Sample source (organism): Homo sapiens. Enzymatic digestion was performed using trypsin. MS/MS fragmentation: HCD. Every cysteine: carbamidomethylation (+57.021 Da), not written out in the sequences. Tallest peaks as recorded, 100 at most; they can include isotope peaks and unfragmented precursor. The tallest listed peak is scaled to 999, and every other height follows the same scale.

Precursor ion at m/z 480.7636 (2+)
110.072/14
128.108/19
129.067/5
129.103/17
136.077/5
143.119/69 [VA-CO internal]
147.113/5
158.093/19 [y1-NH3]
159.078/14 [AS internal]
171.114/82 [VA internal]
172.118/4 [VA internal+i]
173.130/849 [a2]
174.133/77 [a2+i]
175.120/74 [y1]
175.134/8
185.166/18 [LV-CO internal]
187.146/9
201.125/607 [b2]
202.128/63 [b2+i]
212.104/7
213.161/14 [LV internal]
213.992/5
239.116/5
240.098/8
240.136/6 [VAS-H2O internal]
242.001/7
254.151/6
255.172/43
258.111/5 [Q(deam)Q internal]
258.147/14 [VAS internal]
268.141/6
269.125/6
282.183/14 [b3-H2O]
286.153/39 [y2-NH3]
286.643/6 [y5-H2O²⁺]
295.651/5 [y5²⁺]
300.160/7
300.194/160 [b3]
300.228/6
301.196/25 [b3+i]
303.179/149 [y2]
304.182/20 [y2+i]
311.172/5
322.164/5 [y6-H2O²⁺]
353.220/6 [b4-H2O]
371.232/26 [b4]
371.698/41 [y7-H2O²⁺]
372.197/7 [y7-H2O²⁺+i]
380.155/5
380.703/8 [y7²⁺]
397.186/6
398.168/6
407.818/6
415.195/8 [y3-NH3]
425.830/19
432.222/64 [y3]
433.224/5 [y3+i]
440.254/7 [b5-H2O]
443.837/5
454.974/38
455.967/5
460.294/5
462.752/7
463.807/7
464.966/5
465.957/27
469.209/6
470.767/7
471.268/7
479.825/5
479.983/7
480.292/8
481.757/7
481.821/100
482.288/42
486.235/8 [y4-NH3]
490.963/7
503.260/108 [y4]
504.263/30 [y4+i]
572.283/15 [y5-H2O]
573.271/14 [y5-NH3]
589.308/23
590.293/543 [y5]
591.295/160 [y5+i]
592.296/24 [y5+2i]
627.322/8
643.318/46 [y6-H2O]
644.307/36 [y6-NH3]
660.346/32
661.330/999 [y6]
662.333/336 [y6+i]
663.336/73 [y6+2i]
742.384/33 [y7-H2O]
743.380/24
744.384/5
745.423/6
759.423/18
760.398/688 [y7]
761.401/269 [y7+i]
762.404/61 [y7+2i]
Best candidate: SLVASAQ(deam)QR (99%)
Precursor error: +9.4 ppm; Share of listed intensity explained: 90%; Cleavages seen: 7 of 8; Protein: E3 ubiquitin-protein ligase RNF166 (RNF166, Q96A37); Organism: Homo sapiens; Observed mass: 959.513 Da; Residues whose order the peaks leave open: S1-L2